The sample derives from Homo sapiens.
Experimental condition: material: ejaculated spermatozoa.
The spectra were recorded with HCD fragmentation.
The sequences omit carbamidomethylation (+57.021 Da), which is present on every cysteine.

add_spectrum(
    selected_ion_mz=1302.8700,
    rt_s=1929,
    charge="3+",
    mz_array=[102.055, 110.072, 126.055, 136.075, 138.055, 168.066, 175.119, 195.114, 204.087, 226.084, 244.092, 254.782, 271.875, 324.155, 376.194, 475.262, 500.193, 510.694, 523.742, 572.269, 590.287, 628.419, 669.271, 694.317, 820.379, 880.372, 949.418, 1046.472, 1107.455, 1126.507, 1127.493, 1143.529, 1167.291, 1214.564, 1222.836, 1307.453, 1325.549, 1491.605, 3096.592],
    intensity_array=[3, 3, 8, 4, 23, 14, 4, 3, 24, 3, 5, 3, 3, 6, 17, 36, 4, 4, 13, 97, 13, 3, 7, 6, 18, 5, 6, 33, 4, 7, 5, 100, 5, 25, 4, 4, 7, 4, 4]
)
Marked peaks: y1 +R = 175.12, y3 +SN = 376.19, y4 +V = 475.26, y5 +D = 590.29, y7 +TE = 820.38, y8 +E = 949.42, y9 +P = 1046.47, y9 2+ = 523.74, y10 +P = 1143.53, y10 2+ = 572.27, y11 +A = 1214.56, b3 +DAG = 244.09, b7 = 694.32, b9 +GE = 880.37, y10-NH3 = 1126.51, b3-H2O = 226.08, internal-PP = 195.11, internal-PPE = 324.16, internal-PPETED = 669.27, E immonium = 102.06, H immonium = 110.07, Y immonium = 136.08
Best candidate: DAGLAHEGEGEEETENNDSETAENYAPPETEDVSNR via the M+1 peak (60%); else DAGLAHEGEGEEETEN[Deamidated]NDSETAENYAPPETEDVSNR (10%); else DAGLAHEGEGEEETENN[Deamidated]DSETAENYAPPETEDVSNR (10%); else DAGLAHEGEGEEETENNDSETAEN[Deamidated]YAPPETEDVSNR (5%)